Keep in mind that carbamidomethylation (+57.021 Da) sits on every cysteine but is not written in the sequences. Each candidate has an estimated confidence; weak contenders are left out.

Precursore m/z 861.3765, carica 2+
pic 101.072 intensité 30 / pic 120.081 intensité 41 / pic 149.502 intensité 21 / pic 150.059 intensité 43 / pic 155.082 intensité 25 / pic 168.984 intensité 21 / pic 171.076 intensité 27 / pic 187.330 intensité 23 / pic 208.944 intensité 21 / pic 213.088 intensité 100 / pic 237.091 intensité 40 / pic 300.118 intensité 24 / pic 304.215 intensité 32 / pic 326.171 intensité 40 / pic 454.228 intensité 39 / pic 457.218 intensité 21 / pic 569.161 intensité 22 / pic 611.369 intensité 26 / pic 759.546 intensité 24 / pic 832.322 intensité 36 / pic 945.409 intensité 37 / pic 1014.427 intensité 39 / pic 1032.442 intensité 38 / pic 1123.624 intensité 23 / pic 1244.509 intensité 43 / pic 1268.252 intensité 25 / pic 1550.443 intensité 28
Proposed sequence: IFCCHGGLSPDLQSM
Posterior probability: 90%
Modifications: only the fixed ones
Elemental formula: C72H112N20O23S3
Calculated monoisotopic mass: 1720.7371 Da
Mass error: +0.8 ppm
Bonds covered: 5 of 14
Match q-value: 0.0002
Neutral mass: 1720.738 Da
Order not fixed by the main ion series: I1-G7, P10-Q13
Interpreted peaks: 150.059 y1; 237.091 y2; 832.322 b7; 945.409 b8; 1032.442 b9; 1014.427 b9-H2O; 300.118 int(SPD); 326.171 int(PDL); 454.228 int(PDLQ); 101.072 immonium Q; 120.081 immonium F

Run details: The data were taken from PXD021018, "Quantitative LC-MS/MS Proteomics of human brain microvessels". This one is from Homo sapiens. Sample details: material: brain microvessels; extract: tryptic peptides (FASP). Proteins were digested with trypsin. Instrument: Q Exactive HF; fragmentation: HCD.